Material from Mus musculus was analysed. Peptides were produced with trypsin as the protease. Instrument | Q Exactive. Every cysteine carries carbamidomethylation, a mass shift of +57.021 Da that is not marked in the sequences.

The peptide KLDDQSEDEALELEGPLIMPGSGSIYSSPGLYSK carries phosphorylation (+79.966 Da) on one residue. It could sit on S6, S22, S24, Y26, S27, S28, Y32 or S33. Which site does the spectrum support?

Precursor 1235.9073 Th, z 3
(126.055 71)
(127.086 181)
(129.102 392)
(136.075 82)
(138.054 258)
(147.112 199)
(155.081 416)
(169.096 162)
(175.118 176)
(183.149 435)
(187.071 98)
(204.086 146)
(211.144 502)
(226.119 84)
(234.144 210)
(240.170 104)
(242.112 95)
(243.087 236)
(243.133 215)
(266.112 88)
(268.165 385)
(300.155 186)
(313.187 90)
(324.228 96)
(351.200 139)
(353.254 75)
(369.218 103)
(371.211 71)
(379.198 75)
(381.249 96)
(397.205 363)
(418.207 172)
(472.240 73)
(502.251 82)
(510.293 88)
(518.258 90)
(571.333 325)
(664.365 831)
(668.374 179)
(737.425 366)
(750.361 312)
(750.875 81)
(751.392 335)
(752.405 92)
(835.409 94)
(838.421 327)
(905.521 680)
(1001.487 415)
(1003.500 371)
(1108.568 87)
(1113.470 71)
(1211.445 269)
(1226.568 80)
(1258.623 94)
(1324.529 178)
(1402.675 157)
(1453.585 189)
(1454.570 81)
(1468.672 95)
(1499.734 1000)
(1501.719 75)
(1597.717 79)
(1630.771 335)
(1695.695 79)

A fit to y15++ at 750.361, y15 at 1499.734 and y16 at 1630.771 is obtained with S6 and not with S22. Looking at y15++ at 750.361, y15 at 1499.734 and y16 at 1630.771, the match is with S6, not with S24. The modification must be on S6, not on Y26, to fit y9 at 1001.487, y15 at 1499.734 and y16 at 1630.771. Assigned site S6: KLDDQS[Phospho]EDEALELEGPLIMPGSGSIYSSPGLYSK.

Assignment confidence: 99%
Fragment assignments:
- 127.086: internal GP-CO
- 129.102: y1-H2O
- 136.075: immonium Y
- 147.112: y1
- 155.081: internal GP
- 183.149: internal PL-CO
- 187.071: internal EG
- 211.144: internal PL
- 234.144: y2
- 242.112: internal PGS
- 243.133: internal LE
- 268.165: internal GPL
- 300.155: internal LEG
- 324.228: internal PLI
- 379.198: y3-H2O
- 381.249: internal GPLI
- 397.205: y3
- 472.240: b4
- 510.293: y4
- 518.258: internal PGLYS
- 664.365: y6
- 750.361: y15++
- 751.392: y7
- 838.421: y8
- 1001.487: y9
- 1113.470: b10-H3PO4
- 1211.445: b10
- 1226.568: b11-H3PO4
- 1258.623: y12
- 1324.529: b11
- 1402.675: y14
- 1453.585: b12
- 1468.672: b13-H3PO4
- 1499.734: y15
- 1597.717: b14-H3PO4
- 1630.771: y16
- 1695.695: b14